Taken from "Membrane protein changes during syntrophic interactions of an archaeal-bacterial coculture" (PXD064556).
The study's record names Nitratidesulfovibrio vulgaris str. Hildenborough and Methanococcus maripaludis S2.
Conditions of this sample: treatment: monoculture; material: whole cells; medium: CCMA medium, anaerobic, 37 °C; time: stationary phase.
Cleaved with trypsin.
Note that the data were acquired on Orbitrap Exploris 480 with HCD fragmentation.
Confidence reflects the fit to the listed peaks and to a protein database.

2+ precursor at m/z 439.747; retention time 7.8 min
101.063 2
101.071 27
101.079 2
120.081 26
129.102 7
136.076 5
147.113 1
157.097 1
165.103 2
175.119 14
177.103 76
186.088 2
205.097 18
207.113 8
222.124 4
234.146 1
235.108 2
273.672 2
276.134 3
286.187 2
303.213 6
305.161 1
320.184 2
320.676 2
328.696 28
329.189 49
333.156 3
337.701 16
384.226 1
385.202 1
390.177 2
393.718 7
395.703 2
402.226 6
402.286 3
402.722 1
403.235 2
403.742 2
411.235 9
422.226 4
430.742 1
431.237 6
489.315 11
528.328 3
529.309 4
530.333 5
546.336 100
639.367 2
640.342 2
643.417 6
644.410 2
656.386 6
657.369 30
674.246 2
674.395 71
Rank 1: GFQGSVKR, probability 99%
PTMs: none | Chemical formula: C38H63N13O11 | Explained intensity: 87% | Cleavages seen: 7 of 7 | Source protein: Large ribosomal subunit protein uL3 (rpl3, Q6LX10) | Taxon: Methanococcus maripaludis | Observed mass: 877.479 Da
Ion assignments: 101.071: Q immonium, 120.081: F immonium, 175.119: y1, 177.103: a2, 186.088: internal-QG, 205.097: b2, 273.672: y5 2+, 276.134: internal-FQ, 286.187: y2-NH3, 303.213: y2, 305.161: a3, 328.696: y6-H2O 2+, 329.189: y6-NH3 2+, 333.156: b3, 337.701: y6 2+, 390.177: b4, 402.226: y7-H2O 2+, 402.286: y3, 402.722: y7-NH3 2+, 411.235: y7 2+, 430.742: parent-H2O 2+, 431.237: parent-NH3 2+, 489.315: y4, 528.328: y5-H2O, 529.309: y5-NH3, 546.336: y5, 656.386: y6-H2O, 657.369: y6-NH3, 674.395: y6